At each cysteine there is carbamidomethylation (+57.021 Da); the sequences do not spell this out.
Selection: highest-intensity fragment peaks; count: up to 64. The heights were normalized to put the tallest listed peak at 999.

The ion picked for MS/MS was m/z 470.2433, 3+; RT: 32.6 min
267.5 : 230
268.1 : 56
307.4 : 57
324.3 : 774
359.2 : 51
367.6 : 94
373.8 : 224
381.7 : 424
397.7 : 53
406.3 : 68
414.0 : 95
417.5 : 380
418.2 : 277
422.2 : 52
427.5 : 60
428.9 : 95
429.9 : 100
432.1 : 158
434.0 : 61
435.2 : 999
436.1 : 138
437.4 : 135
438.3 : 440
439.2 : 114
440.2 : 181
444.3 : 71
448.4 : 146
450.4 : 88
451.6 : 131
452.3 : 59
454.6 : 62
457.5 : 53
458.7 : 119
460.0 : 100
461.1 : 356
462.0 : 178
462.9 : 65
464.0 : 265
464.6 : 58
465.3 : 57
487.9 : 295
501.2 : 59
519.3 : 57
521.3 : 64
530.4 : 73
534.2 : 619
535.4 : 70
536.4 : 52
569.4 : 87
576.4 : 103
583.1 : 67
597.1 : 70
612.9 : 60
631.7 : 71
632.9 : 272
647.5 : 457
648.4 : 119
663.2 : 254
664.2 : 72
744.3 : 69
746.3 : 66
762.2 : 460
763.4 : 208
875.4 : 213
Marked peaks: 435.2 = y3 +QCK, 534.2 = y4 +V, 647.5 = y5 +L, 324.3 = y5^2+, 746.3 = y6 +V, 373.8 = y6^2+, 576.4 = y9^2+ +EEF, 632.9 = y10^2+ +L, 663.2 = b6, 762.2 = b7 +V, 381.7 = b7^2+, 875.4 = b8 +L, 438.3 = b8^2+, 487.9 = b9^2+ +V, 631.7 = b11^2+ +QC, 744.3 = b7-18, 359.2 = a4, 436.1 = y3 iso1, 648.4 = y5 iso1, 664.2 = b6 iso1, 763.4 = b7 iso1
Peptide call: GSLEEFVLVQCK
Probability: 99%
Close rivals: -
Mods: only the fixed ones | Elemental formula: C62H101N15O20S | Monoisotopic mass: 1407.7068 Da | Error: +0.9 ppm | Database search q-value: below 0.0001 | Protein: GMP synthase (glutamine-hydrolyzing) (B2M23_05110, A0AAC9QSR4) | Measured neutral mass: 1407.708 Da | Residues the ladder does not order: G1-S2, E4-F6, Q10-C11

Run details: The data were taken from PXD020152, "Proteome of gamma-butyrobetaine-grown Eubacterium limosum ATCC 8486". Sample source (organism): Eubacterium limosum. Sample details: strain: ATCC 8486; genome: CP019962.1; material: cells; treatment: gamma-butyrobetaine as growth substrate; dose: 50 mM; medium: defined anaerobic low salt medium. Enzyme: trypsin. For these measurements the instrument was Orbitrap Fusion. Fragment masses are of low resolution, good to about 0.5 m/z.